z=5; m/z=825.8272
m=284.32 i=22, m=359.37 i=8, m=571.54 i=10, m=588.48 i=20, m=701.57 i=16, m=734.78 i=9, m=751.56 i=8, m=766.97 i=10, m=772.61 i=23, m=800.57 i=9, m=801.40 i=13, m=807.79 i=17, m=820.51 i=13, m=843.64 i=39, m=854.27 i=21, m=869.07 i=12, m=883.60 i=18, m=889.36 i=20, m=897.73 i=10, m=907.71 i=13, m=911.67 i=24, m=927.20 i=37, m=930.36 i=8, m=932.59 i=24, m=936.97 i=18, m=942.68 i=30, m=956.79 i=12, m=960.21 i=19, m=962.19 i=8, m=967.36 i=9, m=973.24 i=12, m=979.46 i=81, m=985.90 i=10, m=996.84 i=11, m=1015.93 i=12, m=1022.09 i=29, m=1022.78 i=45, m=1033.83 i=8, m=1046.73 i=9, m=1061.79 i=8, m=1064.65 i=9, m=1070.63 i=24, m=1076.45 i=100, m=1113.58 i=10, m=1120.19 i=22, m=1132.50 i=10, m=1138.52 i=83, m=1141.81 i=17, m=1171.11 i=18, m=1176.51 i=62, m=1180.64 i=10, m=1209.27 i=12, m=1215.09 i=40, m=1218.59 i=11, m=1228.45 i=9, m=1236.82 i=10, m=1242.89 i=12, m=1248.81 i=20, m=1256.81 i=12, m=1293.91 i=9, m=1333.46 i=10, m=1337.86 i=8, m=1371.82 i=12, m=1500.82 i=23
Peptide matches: {"GIIVTNDGDYEGVISEREILQSHVEDDAKVAALTKPSR": "good"}
Chemical formula: C177H290N50O63; Precursor mass error: -0.7 ppm; Cleavages seen: 16 of 37; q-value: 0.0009; Neutral mass: 4124.100 Da; Order taken from the database: G1-I3, V4-T5, N6-D7, G8-S22, T34-K35, P36-R38
Peak labels: 1138.52: y31^3, 1215.09: y33^3, 843.64: y8, 942.68: y9, 1022.09: b19-18^2, 1070.63: y10, 772.61: y7, 1500.82: y14, 284.32: b3, 588.48: y5, 1141.81: y11, 701.57: y6, 1256.81: y12, 869.07: y16^2, 1371.82: y13, 800.57: y15^2, 359.37: y3

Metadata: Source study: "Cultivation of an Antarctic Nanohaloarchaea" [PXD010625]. Cell pellet bead-beaten in RIPA buffer; proteins separated on 3-8% Tris-acetate gel, silver-stained, sliced by size range, reduced, alkylated, trypsin-digested in gel; nanoLC-MS/MS on Orbitrap Fusion Lumos. Sample conditions: run type: fraction series; organism: Candidatus Nanohaloarchaeum antarcticus with Halorubrum lacusprofundi (enrichment co-culture); material: cells (whole cell protein extract); extract: SDS-PAGE gel slice, in-gel trypsin digest; fraction: gel slice below 52 kDa. Enzymatic digestion was performed using trypsin. MS instrument: Orbitrap Fusion Lumos. Fragment m/z values are accurate only to about 0.5.